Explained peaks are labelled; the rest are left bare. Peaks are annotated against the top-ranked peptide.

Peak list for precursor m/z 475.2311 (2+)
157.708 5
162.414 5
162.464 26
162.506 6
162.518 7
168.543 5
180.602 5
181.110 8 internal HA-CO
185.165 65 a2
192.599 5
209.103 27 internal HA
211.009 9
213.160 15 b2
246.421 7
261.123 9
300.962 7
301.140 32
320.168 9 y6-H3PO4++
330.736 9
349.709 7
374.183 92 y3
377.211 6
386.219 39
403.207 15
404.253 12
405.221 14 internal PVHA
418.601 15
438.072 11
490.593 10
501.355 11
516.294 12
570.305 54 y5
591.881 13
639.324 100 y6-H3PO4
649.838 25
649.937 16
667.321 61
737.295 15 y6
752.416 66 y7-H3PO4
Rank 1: VLS(+79.97)PVHAF
Estimated confidence: 0.99
Formula: C42H65N10O13P
Calculated monoisotopic mass: 948.4470 Da
Error: +0.7 ppm
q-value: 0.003
From protein: Protein AHNAK2 (LOC113057207, A0A6P6L6M2)
Protein positions: 1602-1609
Termini: one end was not made by the enzyme
Residues whose order the peaks leave open: V1-L2, P4-V5, H6-F8

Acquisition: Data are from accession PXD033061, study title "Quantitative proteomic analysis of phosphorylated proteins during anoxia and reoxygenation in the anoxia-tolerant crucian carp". organism=Carassius carassius. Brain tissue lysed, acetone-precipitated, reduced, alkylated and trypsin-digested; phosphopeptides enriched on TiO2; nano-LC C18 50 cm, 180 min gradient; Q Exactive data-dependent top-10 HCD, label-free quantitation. Sample conditions: material: brain; extract: phosphopeptides (TiO2 enrichment). Proteolysis was carried out with trypsin. The instrument in this experiment was Q Exactive.